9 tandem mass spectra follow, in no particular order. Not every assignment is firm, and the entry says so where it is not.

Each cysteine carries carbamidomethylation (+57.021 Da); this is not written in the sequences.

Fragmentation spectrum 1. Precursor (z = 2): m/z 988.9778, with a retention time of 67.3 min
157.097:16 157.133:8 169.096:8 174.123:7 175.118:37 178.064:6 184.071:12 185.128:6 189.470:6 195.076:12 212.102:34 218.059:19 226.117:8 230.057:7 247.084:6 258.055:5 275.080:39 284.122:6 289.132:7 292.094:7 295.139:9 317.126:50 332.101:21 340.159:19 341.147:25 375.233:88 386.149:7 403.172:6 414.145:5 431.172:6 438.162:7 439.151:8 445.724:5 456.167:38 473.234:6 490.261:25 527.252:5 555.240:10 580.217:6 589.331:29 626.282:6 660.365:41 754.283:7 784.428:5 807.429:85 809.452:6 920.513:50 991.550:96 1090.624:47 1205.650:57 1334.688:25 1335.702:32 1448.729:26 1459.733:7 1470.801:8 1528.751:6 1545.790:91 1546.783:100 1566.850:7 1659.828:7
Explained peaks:
mz,ion
157.097,b2
157.133,internal AI-CO
175.118,y1
185.128,internal AI
212.102,internal NP
218.059,internal GC
247.084,internal CN-CO
275.080,internal CN
289.132,a3
317.126,b3
332.101,internal GCN
341.147,internal PNE
375.233,y3
403.172,a4
414.145,b4-NH3
431.172,b4
456.167,internal PNED
473.234,y4-NH3
490.261,y4
555.240,internal PNEDV
589.331,y5
660.365,y6
754.283,b7-NH3
807.429,y7
920.513,y8
991.550,y9
1090.624,y10
1205.650,y11
1334.688,y12
1335.702,y12 isotope
1448.729,y13
1528.751,y14-NH3
1545.790,y14
1546.783,y14 isotope
1659.828,y15
Putative peptide: VGCNPNEDVAIFAVDSLR picked at isotope +1, 90%
Modifications: only the fixed ones
Cleavages seen: 15 of 17
Precursor neutral mass: 1975.941 Da (M+1 peak)

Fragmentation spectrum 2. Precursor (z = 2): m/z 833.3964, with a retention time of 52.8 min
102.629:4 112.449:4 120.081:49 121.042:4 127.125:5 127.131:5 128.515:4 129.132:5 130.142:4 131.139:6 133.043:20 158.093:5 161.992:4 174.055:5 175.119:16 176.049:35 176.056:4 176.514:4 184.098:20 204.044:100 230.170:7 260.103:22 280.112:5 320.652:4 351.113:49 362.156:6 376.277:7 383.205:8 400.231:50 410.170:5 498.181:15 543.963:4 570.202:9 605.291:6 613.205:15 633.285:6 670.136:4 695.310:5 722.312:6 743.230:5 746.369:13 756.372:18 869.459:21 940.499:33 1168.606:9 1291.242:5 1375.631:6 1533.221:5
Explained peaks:
mz,ion
120.081,imm F
133.043,imm C(cam)
158.093,y1-NH3
175.119,y1
176.049,a1
204.044,b1
351.113,b2
383.205,y4-NH3
400.231,y4
410.170,internal FFD
498.181,b3
613.205,b4
756.372,y7
869.459,y8
940.499,y9
1168.606,y11
Putative peptide: [Carbamyl]-CFFDIAINNQPAGR, 99%
Modifications: carbamylation on the N-terminus
Cleavages seen: 9 of 13
Precursor neutral mass: 1664.778 Da

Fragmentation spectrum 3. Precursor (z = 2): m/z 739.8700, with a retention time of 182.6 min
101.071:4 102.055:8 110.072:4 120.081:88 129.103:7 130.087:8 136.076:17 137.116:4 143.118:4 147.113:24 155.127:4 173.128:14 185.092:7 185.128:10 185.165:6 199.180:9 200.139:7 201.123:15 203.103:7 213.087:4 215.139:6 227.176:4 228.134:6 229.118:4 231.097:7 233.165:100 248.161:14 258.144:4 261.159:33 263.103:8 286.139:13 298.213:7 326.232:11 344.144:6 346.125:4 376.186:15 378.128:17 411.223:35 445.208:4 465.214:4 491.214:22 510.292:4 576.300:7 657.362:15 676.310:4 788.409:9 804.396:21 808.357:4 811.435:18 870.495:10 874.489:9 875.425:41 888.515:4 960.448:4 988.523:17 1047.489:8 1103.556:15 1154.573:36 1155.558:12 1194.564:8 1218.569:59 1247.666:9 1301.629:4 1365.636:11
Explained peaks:
mz,ion
120.081,imm F
129.103,y1-H2O
130.087,y1-NH3
136.076,imm Y
147.113,y1
185.128,internal LA
201.123,internal DL-CO
229.118,internal DL
233.165,a2
248.161,y2
261.159,b2
263.103,internal FD
344.144,internal DDL
376.186,b3
378.128,internal FDD
411.223,y3
465.214,internal AM[Oxidation]FV
491.214,b4
510.292,y4
657.362,y5
804.396,y6
811.435,y7-CH4SO
875.425,y7
988.523,y8
1154.573,y10-CH4SO
1218.569,y10
1365.636,y11
Putative peptide: LFDDLAM[Oxidation]FVYTK, 99%
Modifications: oxidation on M7
Cleavages seen: 11 of 11
Precursor neutral mass: 1477.725 Da

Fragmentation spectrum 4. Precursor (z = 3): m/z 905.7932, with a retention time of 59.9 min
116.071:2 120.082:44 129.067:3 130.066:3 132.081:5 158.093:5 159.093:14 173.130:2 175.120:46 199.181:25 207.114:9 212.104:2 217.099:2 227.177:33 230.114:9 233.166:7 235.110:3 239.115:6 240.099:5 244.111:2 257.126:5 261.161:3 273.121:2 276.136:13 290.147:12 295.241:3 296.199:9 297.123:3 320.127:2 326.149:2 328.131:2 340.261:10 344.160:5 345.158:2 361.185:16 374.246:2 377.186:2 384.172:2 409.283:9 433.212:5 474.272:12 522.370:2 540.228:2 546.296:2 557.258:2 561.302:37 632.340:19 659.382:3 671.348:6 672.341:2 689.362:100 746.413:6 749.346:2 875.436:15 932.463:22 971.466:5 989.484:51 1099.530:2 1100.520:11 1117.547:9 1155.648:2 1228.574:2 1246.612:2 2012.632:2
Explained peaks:
mz,ion
120.082,imm F
129.067,internal GA
158.093,y1-NH3
159.093,imm W
175.120,y1
199.181,a2
207.114,internal FS-CO
212.104,internal TQ-H2O
217.099,internal FS-H2O
227.177,b2
230.114,internal TQ
233.166,internal LF-CO
235.110,internal FS
244.111,internal GW
257.126,internal QQ
261.161,internal LF
273.121,y2-NH3
276.136,internal QF
290.147,y2
320.127,internal FGD
340.261,b3
344.160,y3-NH3
361.185,y3
374.246,internal LLF
377.186,internal TQF
433.212,internal LFGD
474.272,y4
561.302,y5
632.340,y6
659.382,b6
671.348,y7-H2O
672.341,y7-NH3
689.362,y7
746.413,b7
875.436,y8
932.463,y9
971.466,y10-H2O
989.484,y10
1099.530,y11-H2O
1100.520,y11-NH3
1117.547,y11
1228.574,y12-NH3
Putative peptide: LLLFGDSITQFSFQQGGWGASLADR picked at isotope +1, 90%
Modifications: none
Cleavages seen: 15 of 24
Precursor neutral mass: 2714.358 Da (M+1 peak)

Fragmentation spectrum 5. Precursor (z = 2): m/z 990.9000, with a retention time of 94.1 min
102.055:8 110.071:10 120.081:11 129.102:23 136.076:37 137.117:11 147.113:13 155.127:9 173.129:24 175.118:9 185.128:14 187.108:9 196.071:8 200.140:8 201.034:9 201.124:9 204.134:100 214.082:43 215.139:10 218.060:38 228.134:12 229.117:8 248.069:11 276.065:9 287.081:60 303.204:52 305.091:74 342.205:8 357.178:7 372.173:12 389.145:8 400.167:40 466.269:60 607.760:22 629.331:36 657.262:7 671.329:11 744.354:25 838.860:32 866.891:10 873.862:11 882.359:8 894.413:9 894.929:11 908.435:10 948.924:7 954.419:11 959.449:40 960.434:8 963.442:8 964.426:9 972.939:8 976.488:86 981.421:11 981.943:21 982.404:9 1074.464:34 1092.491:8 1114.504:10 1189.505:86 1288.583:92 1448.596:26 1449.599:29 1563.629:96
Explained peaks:
mz,ion
129.102,y1-H2O
136.076,imm Y
147.113,y1
173.129,internal SL-CO
187.108,y2-NH3
201.124,internal SL
204.134,y2
218.060,b2
229.117,internal LN[Deamidated]
248.069,internal CS
276.065,internal N[Deamidated]C
287.081,b3-H2O
303.204,y3
305.091,b3
400.167,b4-H2O
466.269,y4
629.331,y5
744.354,y6
838.860,y14++
873.862,y15-NH3++
959.449,y8
982.404,precursor-NH3++
1074.464,y9
1189.505,y10
1288.583,y11
1448.596,y12
1449.599,y12 isotope
1563.629,y13
Putative peptide: GCSLN[Deamidated]CVDDSQDYYVGK, 99%
Modifications: deamidation on N5
Cleavages seen: 14 of 16
Precursor neutral mass: 1979.785 Da

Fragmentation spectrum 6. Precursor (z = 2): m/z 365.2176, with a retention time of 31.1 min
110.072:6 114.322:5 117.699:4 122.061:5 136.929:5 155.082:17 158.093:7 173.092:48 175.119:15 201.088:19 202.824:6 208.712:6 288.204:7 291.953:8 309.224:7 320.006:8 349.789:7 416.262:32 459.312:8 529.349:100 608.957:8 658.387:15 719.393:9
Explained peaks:
mz,ion
158.093,y1-NH3
173.092,a2
175.119,y1
201.088,b2
288.204,y2
416.262,y3
529.349,y4
658.387,y5
Putative peptide: AELQLR, 75%; AEIQIR, 25%
Leucine and isoleucine cannot be told apart here.
Precursor neutral mass: 728.421 Da

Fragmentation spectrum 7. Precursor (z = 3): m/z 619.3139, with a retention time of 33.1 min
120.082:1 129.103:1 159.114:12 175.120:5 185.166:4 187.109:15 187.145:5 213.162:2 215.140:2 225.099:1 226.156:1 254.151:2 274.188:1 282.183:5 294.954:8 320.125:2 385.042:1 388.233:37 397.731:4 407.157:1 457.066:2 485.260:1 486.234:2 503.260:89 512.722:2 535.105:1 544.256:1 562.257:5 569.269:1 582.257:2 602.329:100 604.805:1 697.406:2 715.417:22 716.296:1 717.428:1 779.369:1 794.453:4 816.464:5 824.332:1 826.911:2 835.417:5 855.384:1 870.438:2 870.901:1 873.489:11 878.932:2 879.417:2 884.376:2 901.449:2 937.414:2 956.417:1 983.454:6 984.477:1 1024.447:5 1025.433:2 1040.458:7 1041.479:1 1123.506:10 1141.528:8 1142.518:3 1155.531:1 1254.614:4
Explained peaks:
mz,ion
159.114,a2
175.120,y1
185.166,internal LV-CO
187.109,b2
187.145,internal TL-CO
213.162,internal LV
215.140,internal TL
225.099,internal HS
274.188,y2
282.183,b3-H2O
388.233,y3
486.234,y4-NH3
503.260,y4
544.256,b5
562.257,b11-H2O++
602.329,y5
715.417,y6
816.464,y7
826.911,y15-NH3++
835.417,y15++
855.384,b8
873.489,y8
878.932,y16++
983.454,b9
1040.458,b10
1123.506,b11-H2O
1141.528,b11
1254.614,b12
Putative peptide: VSLEDHSSQGTLVN[Deamidated]NVR, 90%; VSLEDHSSQGTLVNN[Deamidated]VR, 10%
The peaks do not settle the modification site.
Modifications: deamidation on N14
Cleavages seen: 12 of 16
Precursor neutral mass: 1854.920 Da

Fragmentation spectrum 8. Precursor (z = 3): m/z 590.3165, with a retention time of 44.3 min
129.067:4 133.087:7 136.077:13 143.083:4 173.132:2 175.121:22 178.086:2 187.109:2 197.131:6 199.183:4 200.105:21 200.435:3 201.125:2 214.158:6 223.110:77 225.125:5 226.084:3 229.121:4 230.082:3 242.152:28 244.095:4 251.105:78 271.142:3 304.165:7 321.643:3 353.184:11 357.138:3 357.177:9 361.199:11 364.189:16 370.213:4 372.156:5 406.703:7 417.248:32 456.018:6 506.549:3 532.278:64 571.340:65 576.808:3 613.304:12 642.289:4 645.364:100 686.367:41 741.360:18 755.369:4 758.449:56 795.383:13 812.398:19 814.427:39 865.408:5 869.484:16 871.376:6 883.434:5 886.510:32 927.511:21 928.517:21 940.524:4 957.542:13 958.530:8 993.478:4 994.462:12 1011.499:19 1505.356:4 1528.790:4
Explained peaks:
mz,ion
143.083,internal AA
175.121,y1
200.105,internal QA
201.125,internal LD-CO
214.158,a2
225.125,b2-NH3
229.121,internal LD
242.152,b2
244.095,internal QD
271.142,internal QAA
304.165,y2
353.184,b3-NH3
370.213,b3
372.156,internal QDQ
417.248,y3
532.278,y4
613.304,b5
645.364,y5
741.360,b6
758.449,y6
812.398,b7
869.484,y7-NH3
883.434,b8
886.510,y7
940.524,y8-NH3
957.542,y8
993.478,b9-H2O
994.462,b9-NH3
1011.499,b9
Putative peptide: QLQDQQAAQILDLER, 99%
Modifications: none
Cleavages seen: 12 of 14
Precursor neutral mass: 1767.928 Da

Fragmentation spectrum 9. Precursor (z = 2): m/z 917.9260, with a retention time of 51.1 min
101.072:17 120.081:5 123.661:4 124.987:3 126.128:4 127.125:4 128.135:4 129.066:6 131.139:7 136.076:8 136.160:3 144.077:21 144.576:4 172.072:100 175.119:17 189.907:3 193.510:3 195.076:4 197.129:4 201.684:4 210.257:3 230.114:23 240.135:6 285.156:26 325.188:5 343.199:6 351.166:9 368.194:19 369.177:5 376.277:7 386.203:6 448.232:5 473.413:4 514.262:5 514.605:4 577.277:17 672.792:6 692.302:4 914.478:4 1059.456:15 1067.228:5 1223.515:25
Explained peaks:
mz,ion
101.072,imm Q
120.081,imm F
136.076,imm Y
144.077,a1
172.072,b1
175.119,y1
230.114,internal TQ
285.156,b2
325.188,internal ITQ-H2O
343.199,internal ITQ
368.194,b3-H2O
369.177,b3-NH3
386.203,b3
448.232,y3
514.262,b4
577.277,y4
692.302,y5
1059.456,y8
Putative peptide: [Carbamyl]-QITQVYGFYDECLR, 99%
Modifications: carbamylation on the N-terminus
Cleavages seen: 9 of 13
Precursor neutral mass: 1833.837 Da

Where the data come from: The sample was prepared from Homo sapiens. Protease: trypsin. Peptide fragmentation: HCD.